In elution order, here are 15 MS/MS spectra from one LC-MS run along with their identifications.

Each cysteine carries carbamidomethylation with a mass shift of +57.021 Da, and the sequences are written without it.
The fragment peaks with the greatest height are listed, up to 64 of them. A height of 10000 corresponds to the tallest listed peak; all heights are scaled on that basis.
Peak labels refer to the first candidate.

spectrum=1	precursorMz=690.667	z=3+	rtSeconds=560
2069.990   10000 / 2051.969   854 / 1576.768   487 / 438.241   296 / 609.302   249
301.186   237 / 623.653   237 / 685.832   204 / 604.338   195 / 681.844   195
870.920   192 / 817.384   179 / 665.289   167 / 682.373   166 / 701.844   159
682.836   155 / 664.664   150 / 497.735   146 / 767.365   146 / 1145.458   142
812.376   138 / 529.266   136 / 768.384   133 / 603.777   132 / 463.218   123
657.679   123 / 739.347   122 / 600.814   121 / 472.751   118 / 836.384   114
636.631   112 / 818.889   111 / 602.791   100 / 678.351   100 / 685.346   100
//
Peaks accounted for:
| m/z | ion |
|---|---|
| 301.186 | y3 |
| 438.241 | y4 |
| 602.791 | b10^2+ |
| 681.844 | y12^2+ |
| 701.844 | b12^2+ |
| 739.347 | y13^2+ |
| 767.365 | y7 |
| 1576.768 | y14 |
| 2069.990 | prec |
Interpretation: SDKYVDRQPDVVDDHPGK [strong, 90%]

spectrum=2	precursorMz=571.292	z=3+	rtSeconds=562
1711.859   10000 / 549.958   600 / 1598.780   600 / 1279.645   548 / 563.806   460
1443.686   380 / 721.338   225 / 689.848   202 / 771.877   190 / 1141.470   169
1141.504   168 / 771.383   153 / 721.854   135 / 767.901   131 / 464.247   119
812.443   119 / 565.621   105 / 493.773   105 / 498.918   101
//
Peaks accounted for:
| m/z | ion |
|---|---|
| 464.247 | y4 |
| 549.958 | prec-64^3+ |
| 565.621 | prec-17^3+ |
| 689.848 | y12-64^2+ |
| 721.854 | y12^2+ |
| 771.383 | y13^2+ |
| 1598.780 | y14 |
| 1711.859 | prec |
Interpretation: LGVTM(ox)KSEEKELM(ox)GK [strong, 85%]

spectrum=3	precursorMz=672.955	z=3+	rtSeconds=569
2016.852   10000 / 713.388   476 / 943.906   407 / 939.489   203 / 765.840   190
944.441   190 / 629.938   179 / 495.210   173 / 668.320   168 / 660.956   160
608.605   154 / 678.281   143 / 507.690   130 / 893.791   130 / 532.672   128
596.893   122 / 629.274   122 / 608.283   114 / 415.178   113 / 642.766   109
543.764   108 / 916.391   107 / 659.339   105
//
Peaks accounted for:
| m/z | ion |
|---|---|
| 543.764 | y9^2+ |
| 608.283 | y10^2+ |
| 629.274 | y16^3+ |
| 713.388 | y6 |
| 765.840 | y13^2+ |
| 939.489 | y8 |
| 2016.852 | prec |
Interpretation: MPEEEDAEM(ox)PEPSPERK [strong, 90%]

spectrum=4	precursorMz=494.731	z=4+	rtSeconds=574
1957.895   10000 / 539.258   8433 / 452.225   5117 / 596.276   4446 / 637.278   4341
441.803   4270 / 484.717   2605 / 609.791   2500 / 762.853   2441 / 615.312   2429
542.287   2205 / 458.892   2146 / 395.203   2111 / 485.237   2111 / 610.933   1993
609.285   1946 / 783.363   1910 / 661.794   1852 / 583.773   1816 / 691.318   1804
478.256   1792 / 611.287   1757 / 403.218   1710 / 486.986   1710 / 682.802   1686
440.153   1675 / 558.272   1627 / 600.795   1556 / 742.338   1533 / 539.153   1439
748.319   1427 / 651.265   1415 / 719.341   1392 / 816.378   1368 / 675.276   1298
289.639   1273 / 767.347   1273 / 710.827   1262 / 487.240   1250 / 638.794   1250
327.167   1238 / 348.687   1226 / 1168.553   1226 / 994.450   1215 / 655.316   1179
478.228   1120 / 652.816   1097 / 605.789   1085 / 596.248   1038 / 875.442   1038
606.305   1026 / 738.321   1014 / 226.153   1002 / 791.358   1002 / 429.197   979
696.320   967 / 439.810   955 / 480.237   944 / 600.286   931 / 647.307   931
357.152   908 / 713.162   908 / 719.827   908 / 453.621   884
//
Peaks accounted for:
| m/z | ion |
|---|---|
| 289.639 | y6-18^2+ |
| 327.167 | b3-18 |
| 395.203 | y3 |
| 452.225 | y4 |
| 484.717 | y9-17^2+ |
| 487.240 | b8-18^2+ |
| 539.258 | y5 |
| 596.276 | y6 |
| 600.286 | b10-18^2+ |
| 605.789 | y11^2+ |
| 609.285 | b10^2+ |
| 609.791 | b10^2+ isotope |
| 615.312 | PKPEY internal |
| 637.278 | b5 |
| 661.794 | y12-17^2+ |
| 710.827 | b12-17^2+ |
| 719.341 | b12^2+ |
| 748.319 | b6-18 |
| 762.853 | b13^2+ |
| 791.358 | b14^2+ |
| 816.378 | y14^2+ |
Interpretation: KSEYEEPKPEYGSGYGR [very strong, 99%]

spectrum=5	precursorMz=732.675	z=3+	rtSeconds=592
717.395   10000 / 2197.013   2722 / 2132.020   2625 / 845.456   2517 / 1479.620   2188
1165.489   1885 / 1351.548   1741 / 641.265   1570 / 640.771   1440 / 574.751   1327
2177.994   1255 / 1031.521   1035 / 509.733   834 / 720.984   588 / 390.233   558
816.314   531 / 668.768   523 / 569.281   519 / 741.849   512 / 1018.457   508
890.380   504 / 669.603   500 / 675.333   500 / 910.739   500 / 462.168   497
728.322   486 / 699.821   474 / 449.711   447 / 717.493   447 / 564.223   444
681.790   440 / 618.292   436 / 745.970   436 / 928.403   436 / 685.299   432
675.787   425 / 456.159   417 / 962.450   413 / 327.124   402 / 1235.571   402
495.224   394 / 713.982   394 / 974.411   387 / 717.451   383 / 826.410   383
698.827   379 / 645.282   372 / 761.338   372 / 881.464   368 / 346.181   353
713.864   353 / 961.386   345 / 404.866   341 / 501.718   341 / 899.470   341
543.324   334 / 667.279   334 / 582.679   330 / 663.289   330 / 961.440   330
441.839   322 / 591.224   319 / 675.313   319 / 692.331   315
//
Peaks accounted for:
| m/z | ion |
|---|---|
| 390.233 | y4 |
| 462.168 | M(ox)DAQ internal |
| 509.733 | b10^2+ |
| 618.292 | y12^2+ |
| 640.771 | b12^2+ |
| 667.279 | b13-18^2+ |
| 675.313 | b6 |
| 717.395 | y7 |
| 826.410 | b8-64 |
| 845.456 | y8 |
| 899.470 | y9-17 |
| 961.440 | b9 |
| 1018.457 | b10 |
| 1031.521 | y10 |
| 1165.489 | b11 |
| 1235.571 | y12 |
| 1351.548 | b13 |
| 1479.620 | b14 |
Interpretation: KAQEAM(ox)QSAGM(ox)DAQPVMTAAK [strong, 90%]

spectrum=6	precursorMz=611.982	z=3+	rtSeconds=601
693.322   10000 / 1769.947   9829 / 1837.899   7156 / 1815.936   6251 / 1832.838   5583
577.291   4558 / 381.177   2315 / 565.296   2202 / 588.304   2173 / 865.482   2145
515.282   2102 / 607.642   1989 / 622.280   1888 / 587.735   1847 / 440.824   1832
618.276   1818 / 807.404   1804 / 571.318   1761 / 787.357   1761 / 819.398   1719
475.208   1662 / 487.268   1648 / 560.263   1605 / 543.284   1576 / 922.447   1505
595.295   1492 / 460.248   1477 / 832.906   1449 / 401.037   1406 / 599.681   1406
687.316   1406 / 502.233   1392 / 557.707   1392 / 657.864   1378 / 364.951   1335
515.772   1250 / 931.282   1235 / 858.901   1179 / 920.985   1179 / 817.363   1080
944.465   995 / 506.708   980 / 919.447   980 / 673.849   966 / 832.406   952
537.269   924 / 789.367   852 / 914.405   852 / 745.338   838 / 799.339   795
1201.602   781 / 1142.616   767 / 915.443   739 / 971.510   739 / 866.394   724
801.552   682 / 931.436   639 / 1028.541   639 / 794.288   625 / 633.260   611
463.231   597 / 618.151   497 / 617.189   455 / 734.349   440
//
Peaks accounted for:
| m/z | ion |
|---|---|
| 460.248 | y8^2+ |
| 515.282 | y9-18^2+ |
| 543.284 | b5 |
| 571.318 | b10^2+ |
| 588.304 | y15^3+ |
| 622.280 | y5 |
| 693.322 | y6 |
| 787.357 | b7 |
| 789.367 | y7-17 |
| 832.406 | y14^2+ |
| 832.906 | y14^2+ isotope |
| 915.443 | b8 |
| 1028.541 | b9 |
Interpretation: AVSEREDKLLAEQM(ox)AK [strong, 90%]

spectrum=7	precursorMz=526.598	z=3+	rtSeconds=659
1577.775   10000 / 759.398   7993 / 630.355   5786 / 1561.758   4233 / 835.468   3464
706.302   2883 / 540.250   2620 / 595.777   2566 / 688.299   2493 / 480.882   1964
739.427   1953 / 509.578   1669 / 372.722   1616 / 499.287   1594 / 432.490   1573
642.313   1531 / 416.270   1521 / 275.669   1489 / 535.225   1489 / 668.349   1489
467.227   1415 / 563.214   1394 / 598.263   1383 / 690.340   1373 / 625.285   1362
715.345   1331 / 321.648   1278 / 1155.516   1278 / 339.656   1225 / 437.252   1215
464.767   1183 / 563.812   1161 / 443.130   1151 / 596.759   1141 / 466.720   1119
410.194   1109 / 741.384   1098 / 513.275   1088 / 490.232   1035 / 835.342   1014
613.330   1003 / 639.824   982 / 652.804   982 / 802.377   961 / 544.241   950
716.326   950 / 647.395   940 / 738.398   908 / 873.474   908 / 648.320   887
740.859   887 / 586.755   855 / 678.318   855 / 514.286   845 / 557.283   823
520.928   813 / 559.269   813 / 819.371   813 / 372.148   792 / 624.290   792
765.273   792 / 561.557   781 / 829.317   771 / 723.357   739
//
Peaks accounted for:
| m/z | ion |
|---|---|
| 372.148 | ENQ internal |
| 410.194 | b7^2+ |
| 490.232 | b4 |
| 499.287 | y5-17 |
| 520.928 | prec-17^3+ |
| 586.755 | b10-18^2+ |
| 595.777 | b10^2+ |
| 613.330 | y6-17 |
| 630.355 | y6 |
| 688.299 | b6-18 |
| 706.302 | b6 |
| 741.384 | y7-18 |
| 759.398 | y7 |
| 802.377 | b7-17 |
| 1577.775 | prec |
Interpretation: VKM(ox)DSELENQIGAK [strong, 90%]

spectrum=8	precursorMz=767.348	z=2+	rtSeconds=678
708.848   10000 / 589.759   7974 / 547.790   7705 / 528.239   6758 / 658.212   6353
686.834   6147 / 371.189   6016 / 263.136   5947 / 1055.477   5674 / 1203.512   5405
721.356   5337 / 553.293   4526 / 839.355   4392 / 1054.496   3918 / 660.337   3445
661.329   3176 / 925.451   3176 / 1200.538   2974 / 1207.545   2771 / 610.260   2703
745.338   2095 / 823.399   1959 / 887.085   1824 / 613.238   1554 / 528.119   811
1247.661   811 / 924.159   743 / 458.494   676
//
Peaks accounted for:
| m/z | ion |
|---|---|
| 263.136 | b2 |
| 610.260 | b5 |
| 660.337 | y6 |
| 823.399 | y7 |
| 1200.538 | y10 |
Interpretation: VYAM(ox)ETYPSEATR [strong, 90%]

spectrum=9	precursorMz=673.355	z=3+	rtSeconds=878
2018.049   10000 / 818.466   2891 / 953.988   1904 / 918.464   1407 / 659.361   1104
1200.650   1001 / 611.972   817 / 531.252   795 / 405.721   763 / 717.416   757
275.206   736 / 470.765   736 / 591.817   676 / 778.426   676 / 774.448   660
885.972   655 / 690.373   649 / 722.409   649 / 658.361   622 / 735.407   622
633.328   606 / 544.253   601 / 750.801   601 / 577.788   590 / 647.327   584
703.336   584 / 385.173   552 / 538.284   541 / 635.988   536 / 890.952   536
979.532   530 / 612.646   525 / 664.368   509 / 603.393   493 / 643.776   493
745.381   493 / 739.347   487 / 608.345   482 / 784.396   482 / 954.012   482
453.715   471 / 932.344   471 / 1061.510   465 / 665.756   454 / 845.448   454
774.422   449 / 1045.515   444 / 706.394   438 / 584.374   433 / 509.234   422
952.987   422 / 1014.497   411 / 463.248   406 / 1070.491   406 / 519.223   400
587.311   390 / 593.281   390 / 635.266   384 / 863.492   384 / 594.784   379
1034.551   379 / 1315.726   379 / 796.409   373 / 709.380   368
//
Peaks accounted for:
| m/z | ion |
|---|---|
| 275.206 | y2 |
| 385.173 | PEAS internal |
| 519.223 | NM(ox)EK internal |
| 544.253 | b10^2+ |
| 584.374 | y5-18 |
| 658.361 | y12^2+ |
| 703.336 | b6 |
| 717.416 | y6 |
| 722.409 | y13^2+ |
| 778.426 | y14-17^2+ |
| 818.466 | y7 |
| 952.987 | y17^2+ |
| 1070.491 | b10-17 |
| 1200.650 | y11-18 |
| 1315.726 | y12 |
| 2018.049 | prec |
Interpretation: IANM(ox)EKPEASITDVDLKK [strong, 90%]

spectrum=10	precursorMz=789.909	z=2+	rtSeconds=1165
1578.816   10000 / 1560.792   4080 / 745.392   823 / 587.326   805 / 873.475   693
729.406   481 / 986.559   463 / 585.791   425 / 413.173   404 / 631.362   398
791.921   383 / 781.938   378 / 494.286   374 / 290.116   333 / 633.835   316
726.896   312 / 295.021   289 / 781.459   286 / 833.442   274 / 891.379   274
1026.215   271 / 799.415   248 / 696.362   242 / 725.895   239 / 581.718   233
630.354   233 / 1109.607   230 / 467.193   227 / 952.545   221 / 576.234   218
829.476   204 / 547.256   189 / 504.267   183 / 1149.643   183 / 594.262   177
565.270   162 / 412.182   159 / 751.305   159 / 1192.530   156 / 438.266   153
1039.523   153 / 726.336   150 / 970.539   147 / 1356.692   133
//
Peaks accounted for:
| m/z | ion |
|---|---|
| 412.182 | b4-18 |
| 413.173 | b4-17 |
| 576.234 | b5-17 |
| 630.354 | y5 |
| 745.392 | y6 |
| 873.475 | y7 |
| 986.559 | y8 |
| 1149.643 | y9 |
| 1192.530 | b10 |
| 1578.816 | prec |
Interpretation: QSVDYLKDQDVIR [strong, 90%]

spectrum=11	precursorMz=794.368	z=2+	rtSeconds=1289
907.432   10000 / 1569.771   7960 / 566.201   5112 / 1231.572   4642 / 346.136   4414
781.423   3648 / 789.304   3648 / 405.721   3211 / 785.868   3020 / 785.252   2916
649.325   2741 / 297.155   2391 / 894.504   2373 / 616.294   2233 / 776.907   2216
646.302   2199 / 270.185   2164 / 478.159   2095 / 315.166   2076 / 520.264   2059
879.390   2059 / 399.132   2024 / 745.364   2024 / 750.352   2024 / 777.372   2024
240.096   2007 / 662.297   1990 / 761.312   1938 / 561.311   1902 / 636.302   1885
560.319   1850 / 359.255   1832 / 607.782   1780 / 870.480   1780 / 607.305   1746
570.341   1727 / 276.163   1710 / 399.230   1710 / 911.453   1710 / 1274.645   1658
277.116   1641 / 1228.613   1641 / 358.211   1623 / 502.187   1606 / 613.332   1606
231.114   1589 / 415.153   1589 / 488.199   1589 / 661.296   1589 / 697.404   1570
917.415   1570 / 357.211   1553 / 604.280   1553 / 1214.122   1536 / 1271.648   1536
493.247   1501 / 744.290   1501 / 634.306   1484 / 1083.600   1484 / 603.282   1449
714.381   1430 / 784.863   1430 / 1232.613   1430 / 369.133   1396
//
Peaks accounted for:
| m/z | ion |
|---|---|
| 276.163 | y2 |
| 358.211 | y3-17 |
| 607.305 | y10^2+ |
| 636.302 | y5-17 |
| 781.423 | y6 |
| 785.868 | prec-17^2+ |
| 789.304 | b8-18 |
| 894.504 | y7 |
| 917.415 | b9-18 |
Interpretation: SGDDMTSLKDYVTR [strong, 90%]

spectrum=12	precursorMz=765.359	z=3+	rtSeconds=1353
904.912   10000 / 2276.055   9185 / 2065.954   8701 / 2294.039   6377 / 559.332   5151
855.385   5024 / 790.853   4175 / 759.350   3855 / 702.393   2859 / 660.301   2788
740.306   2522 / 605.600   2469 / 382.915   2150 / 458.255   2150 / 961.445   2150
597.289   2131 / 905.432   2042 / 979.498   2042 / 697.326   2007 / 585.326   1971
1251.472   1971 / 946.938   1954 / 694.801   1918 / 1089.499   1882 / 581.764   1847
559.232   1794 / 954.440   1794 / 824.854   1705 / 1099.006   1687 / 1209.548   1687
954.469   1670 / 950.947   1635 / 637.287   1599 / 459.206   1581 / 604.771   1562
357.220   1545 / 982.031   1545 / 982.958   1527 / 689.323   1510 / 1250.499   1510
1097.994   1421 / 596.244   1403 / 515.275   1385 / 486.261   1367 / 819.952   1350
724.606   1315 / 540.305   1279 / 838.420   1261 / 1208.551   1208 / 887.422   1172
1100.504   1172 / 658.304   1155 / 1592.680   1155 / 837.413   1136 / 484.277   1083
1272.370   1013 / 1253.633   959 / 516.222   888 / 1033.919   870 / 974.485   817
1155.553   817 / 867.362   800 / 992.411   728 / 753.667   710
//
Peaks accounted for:
| m/z | ion |
|---|---|
| 486.261 | b5 |
| 559.332 | y5 |
| 585.326 | b6 |
| 604.771 | y10^2+ |
| 689.323 | y19^3+ |
| 759.350 | prec-18^3+ |
| 790.853 | y14^2+ |
| 837.413 | y7 |
| 855.385 | y15^2+ |
| 904.912 | y16^2+ |
| 954.440 | y17^2+ |
| 974.485 | y8 |
| 982.958 | y18^2+ |
| 1089.499 | y20-17^2+ |
| 1097.994 | y20^2+ |
| 1155.553 | b12-18 |
| 1208.551 | y10 |
| 1209.548 | y10 isotope |
| 2065.954 | y19 |
Interpretation: VETGVVEGDTVSM(ox)HYDPMIAK [very strong, 99%]

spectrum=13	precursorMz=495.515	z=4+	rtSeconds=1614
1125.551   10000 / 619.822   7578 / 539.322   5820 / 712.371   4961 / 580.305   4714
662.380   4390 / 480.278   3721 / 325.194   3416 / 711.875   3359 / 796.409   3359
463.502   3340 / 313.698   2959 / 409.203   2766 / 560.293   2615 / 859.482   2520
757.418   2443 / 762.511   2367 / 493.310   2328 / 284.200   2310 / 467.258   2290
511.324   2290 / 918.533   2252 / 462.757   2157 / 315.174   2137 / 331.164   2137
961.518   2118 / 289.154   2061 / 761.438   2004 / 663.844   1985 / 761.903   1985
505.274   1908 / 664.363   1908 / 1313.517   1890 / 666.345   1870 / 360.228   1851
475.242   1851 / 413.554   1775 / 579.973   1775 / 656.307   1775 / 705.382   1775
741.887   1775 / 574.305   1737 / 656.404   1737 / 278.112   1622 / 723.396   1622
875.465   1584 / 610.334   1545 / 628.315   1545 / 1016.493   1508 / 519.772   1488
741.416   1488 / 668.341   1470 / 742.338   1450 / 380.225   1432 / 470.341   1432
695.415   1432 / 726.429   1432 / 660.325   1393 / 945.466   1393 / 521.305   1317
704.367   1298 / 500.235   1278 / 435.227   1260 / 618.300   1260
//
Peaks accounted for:
| m/z | ion |
|---|---|
| 331.164 | SDK internal |
| 413.554 | y10^3+ |
| 462.757 | b9-17^2+ |
| 480.278 | y4 |
| 500.235 | PSLSD internal |
| 519.772 | y8^2+ |
| 539.322 | b5-18 |
| 619.822 | y10^2+ |
| 711.875 | y12^2+ |
| 712.371 | y12^2+ isotope |
| 723.396 | b7-18 |
| 741.416 | b7 |
| 741.887 | b13-17^2+ |
| 1125.551 | y9 |
Interpretation: EISKVPSLSDKWEIYGK [strong, 90%]

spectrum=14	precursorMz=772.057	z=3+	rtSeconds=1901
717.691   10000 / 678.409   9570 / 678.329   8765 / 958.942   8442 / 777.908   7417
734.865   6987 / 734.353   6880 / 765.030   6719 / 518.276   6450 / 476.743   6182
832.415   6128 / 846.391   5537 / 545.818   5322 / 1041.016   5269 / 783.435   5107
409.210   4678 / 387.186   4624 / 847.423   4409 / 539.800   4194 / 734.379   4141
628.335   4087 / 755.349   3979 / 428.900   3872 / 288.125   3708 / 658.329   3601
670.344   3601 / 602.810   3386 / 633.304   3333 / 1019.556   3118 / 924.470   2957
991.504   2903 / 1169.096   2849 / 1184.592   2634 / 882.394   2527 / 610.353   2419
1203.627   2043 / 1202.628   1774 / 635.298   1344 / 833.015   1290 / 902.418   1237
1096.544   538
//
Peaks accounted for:
| m/z | ion |
|---|---|
| 387.186 | b7^2+ |
| 518.276 | y4 |
| 633.304 | y5 |
| 658.329 | b6 |
| 734.353 | y6 |
| 734.379 | b13^2+ |
| 755.349 | b7-18 |
| 783.435 | y7-64 |
| 832.415 | b15-18^2+ |
| 847.423 | y7 |
| 1184.592 | y10-18 |
| 1202.628 | y10 |
| 1203.627 | y10 isotope |
Interpretation: QAKAMQDPEIQNILTDPVM(ox)R [strong, 90%]

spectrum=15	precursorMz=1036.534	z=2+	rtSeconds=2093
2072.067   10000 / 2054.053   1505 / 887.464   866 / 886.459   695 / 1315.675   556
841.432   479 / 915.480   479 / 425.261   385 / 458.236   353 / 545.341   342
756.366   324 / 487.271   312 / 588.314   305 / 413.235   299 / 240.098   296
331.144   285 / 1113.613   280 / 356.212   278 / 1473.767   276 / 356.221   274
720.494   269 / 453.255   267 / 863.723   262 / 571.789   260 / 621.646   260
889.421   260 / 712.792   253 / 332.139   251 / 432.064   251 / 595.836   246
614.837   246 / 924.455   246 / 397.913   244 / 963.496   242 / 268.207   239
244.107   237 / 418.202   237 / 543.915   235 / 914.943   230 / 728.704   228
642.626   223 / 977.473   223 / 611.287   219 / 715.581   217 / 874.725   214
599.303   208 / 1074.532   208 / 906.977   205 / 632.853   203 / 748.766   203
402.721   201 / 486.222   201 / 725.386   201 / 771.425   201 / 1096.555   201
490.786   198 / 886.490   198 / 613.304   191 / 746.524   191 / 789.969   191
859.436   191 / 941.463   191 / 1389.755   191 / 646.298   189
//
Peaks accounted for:
| m/z | ion |
|---|---|
| 356.221 | b3 |
| 413.235 | b4 |
| 545.341 | y4 |
| 599.303 | y10-17^2+ |
| 886.459 | y7 |
| 906.977 | y16-17^2+ |
| 915.480 | y16^2+ |
| 941.463 | b9-18 |
| 963.496 | y17-17^2+ |
| 1096.555 | y9-17 |
| 1315.675 | y11 |
| 1473.767 | y13 |
| 2072.067 | prec |
Interpretation: EILGWSATTNLPEDLKER [strong, 90%]

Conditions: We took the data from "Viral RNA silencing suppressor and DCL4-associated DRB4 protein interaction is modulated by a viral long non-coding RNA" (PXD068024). Organism: Nicotiana benthamiana. Sample conditions: material: leaf; treatment: TurboID-EYFP-p14 (bait); extract: streptavidin enrichment of biotinylated proteins; dose: 200 µM biotin; time: 40 h post-infiltration plus 6 h biotin; method: timsTOF Pro 2, DDA. Peptides were generated by digestion with trypsin.